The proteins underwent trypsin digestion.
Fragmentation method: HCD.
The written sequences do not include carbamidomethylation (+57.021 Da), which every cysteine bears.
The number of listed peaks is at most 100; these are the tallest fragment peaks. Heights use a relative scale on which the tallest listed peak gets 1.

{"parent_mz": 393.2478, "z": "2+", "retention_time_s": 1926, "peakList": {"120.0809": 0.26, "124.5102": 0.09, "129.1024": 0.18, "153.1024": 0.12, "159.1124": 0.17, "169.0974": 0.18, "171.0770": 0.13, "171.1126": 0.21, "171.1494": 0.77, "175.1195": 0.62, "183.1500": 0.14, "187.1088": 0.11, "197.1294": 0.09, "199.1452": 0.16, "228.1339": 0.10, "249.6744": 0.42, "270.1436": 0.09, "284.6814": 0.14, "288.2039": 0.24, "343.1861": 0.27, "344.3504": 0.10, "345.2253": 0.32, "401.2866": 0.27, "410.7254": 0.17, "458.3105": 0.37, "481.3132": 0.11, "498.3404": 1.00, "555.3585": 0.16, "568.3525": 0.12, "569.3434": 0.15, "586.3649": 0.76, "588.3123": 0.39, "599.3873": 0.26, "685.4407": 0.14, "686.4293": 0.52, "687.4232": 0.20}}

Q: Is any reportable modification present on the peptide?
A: Modifications to report: none.

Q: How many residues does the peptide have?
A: Number of residues: 7.

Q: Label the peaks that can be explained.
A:
- 175.1195: y1
- 288.2039: y2
- 401.2866: y3
- 498.3404: y4
- 249.6744: y4^2
- 599.3873: y5
- 686.4293: y6
- 187.1088: b2
- 481.3132: y4-NH3
- 169.0974: b2-H2O
- 270.1436: b3-H2O
- 159.1124: a2

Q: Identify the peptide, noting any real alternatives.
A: {"VSTPLLR": 0.99}

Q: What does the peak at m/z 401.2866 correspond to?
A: The peak at m/z 401.2866 belongs to y3, i.e. the last 3 residues (LLR), charge 1+.